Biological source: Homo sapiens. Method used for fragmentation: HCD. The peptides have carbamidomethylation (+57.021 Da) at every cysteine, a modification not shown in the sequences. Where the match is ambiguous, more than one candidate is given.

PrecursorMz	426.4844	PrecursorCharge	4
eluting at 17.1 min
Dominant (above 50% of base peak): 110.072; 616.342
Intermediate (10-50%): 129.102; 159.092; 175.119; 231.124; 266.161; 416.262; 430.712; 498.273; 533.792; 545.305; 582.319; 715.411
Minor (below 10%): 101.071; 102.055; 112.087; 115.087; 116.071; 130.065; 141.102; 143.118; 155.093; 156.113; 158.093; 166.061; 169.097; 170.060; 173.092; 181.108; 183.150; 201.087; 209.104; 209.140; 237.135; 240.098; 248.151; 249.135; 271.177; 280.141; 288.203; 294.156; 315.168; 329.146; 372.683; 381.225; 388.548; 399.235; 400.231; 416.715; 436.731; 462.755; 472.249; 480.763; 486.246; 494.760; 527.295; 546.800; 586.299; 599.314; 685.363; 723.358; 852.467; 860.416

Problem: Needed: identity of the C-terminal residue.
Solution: It is arginine (R).

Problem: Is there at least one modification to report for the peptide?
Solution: Nope.

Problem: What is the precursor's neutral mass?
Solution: 1701.908 Da, found by subtracting 1.00728 from the m/z and multiplying the difference by 4.

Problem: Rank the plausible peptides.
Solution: KHKWEAAHVAEQLR - very high, 99%

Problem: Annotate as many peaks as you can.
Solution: 101.071 -> Q immonium, 102.055 -> E immonium, 110.072 -> H immonium, 112.087 -> R-NH3 immonium, 158.093 -> y1-NH3+, 159.092 -> W immonium, 173.092 -> int. EA-CO, 175.119 -> y1+, 181.108 -> int. AH-CO, 201.087 -> int. EA, 209.104 -> int. AH, 209.140 -> int. HV-CO, 237.135 -> int. HV, 248.151 -> b2-H2O+, 249.135 -> b2-NH3+, 266.161 -> b2+, 271.177 -> y2-NH3+, 280.141 -> int. AAH, 288.203 -> y2+, 329.146 -> int. AEQ, 399.235 -> y3-NH3+, 416.262 -> y3+, 486.246 -> b8-NH3++, 494.760 -> b8++, 527.295 -> y4-H2O+, 545.305 -> y4+, 599.314 -> y5-NH3+, 616.342 -> y5+, 715.411 -> y6+, 852.467 -> y7+

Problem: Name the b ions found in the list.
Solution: b2 and b8.

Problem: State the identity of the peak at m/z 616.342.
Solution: Ion y5+ is the peak at m/z 616.342: the last 5 residues (AEQLR), charge 1+.

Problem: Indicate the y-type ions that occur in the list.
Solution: y1, y2, y3, y4, y5, y6 and y7.